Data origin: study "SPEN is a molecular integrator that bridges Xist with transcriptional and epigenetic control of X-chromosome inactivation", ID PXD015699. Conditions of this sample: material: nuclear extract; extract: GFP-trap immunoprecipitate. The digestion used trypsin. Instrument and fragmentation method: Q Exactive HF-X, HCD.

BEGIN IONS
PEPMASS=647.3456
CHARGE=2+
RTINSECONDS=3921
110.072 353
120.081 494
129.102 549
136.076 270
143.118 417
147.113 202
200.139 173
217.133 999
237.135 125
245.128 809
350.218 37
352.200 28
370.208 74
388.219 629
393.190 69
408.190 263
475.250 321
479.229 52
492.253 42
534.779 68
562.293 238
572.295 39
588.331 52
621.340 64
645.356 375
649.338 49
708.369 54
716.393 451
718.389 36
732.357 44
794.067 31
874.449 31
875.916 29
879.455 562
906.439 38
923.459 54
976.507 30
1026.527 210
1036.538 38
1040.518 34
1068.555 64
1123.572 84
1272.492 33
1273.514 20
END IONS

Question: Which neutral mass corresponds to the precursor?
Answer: Computed: 1292.677 Da. Method: (m/z − 1.00728) × 2.

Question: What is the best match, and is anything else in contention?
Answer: GLPFYAGLSPSGK
Assignment confidence: 0.99
Other contenders: none in contention

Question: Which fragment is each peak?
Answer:
m/z 217.133: int. PF-CO
m/z 245.128: int. PF
m/z 388.219: y4
m/z 879.455: y9
m/z 129.102: y1-H2O
m/z 120.081: imm F
m/z 716.393: y8
m/z 143.118: a2
m/z 645.356: y7
m/z 475.250: y5
m/z 136.076: imm Y
m/z 408.190: int. PFY
m/z 562.293: y11++
m/z 1026.527: y10
m/z 147.113: y1
m/z 1123.572: y11
m/z 370.208: y4-H2O
m/z 621.340: a6
m/z 479.229: int. PFYA
m/z 588.331: y6
m/z 649.338: b6

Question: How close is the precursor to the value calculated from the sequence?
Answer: m/z calculated: 647.3455. Resulting error: +0.1 ppm.

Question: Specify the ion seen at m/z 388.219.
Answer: The ion at m/z 388.219 is y4, corresponding to the last 4 residues (PSGK), charge 1+.

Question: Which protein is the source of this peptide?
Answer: MAX gene-associated protein (Mga, A2AWL7), residues 1442 to 1454.